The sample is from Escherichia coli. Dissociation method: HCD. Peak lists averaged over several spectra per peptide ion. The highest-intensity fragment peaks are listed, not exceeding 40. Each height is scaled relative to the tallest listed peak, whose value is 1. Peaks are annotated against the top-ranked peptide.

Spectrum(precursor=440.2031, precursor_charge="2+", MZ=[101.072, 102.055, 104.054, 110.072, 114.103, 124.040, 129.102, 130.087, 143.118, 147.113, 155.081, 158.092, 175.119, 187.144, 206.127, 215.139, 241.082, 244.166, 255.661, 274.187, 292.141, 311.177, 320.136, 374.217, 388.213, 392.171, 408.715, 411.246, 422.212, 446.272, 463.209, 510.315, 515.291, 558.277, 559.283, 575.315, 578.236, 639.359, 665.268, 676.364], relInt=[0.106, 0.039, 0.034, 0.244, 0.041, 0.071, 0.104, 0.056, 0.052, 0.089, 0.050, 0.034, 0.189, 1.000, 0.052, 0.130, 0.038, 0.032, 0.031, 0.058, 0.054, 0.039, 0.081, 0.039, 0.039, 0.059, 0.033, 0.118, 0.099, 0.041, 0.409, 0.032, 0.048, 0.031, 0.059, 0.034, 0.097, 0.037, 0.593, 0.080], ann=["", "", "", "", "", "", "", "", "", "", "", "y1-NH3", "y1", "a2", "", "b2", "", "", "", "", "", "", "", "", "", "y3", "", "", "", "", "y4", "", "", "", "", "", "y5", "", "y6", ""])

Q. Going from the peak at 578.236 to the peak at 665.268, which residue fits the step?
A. Difference 87.032, in line with serine (S) (residue mass 87.032).

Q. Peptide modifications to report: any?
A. Yes. On the peptide: carbamidomethylation on C7.

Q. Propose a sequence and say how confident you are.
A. TLSDAGC(cam)R - 99%